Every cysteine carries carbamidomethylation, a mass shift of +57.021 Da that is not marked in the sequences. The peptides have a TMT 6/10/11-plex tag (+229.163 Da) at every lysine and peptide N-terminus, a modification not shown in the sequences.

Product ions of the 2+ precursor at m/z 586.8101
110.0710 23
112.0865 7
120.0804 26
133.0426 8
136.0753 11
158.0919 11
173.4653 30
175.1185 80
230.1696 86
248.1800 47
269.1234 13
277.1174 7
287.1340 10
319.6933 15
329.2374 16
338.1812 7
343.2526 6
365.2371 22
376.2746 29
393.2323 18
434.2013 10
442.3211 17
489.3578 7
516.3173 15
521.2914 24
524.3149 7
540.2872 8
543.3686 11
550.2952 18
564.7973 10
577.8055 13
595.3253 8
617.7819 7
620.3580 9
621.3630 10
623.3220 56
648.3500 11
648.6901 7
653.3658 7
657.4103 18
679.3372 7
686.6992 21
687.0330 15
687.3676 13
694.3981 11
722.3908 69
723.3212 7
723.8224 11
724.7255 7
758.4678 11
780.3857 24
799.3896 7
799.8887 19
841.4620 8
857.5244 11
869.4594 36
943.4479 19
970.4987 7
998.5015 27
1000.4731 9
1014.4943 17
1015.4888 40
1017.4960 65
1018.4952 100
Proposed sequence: YTEVFER [very high]
Calculated monoisotopic mass: 1171.6076 Da; Share of listed intensity explained: 43%; Bond coverage: 6 of 6; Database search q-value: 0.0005; Protein: Phosphoribosylaminoimidazole-succinocarboxamide synthase (CTHT_0064510, G0SEP7); Protein's organism: Chaetomium thermophilum; Order taken from the database: none
Interpreted peaks: whole tag = 230.1696 | y1 = 175.1185 | b4 = 722.3908 | b3 = 623.3220 | b5 = 869.4594 | b6 = 998.5015 | immonium F = 120.0804 | y6 = 780.3857 | a1 = 365.2371 | b1 = 393.2323 | y4 = 550.2952 | parent-H2O 2+ = 577.8055 | immonium Y = 136.0753 | y1-NH3 = 158.0919 | a4 = 694.3981 | y3-NH3 = 434.2013 | y2-NH3 = 287.1340 | a5 = 841.4620 | a3 = 595.3253 | y5 = 679.3372 | a6 = 970.4987 | immonium R-NH3 = 112.0865

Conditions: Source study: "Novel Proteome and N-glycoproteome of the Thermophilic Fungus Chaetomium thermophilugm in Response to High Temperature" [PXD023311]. Origin (species): Thermochaetoides thermophila. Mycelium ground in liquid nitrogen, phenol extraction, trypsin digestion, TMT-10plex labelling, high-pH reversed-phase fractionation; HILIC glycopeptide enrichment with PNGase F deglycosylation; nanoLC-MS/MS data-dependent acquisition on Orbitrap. The sample: strain: CGMCC 3.17990; material: mycelium; medium: CCM medium; time: 3 days growth; temperature: 30, 50 and 55 °C mixed in one TMT set; fraction: 11. Cleavage enzyme: trypsin. Acquisition: HCD on Q Exactive Plus.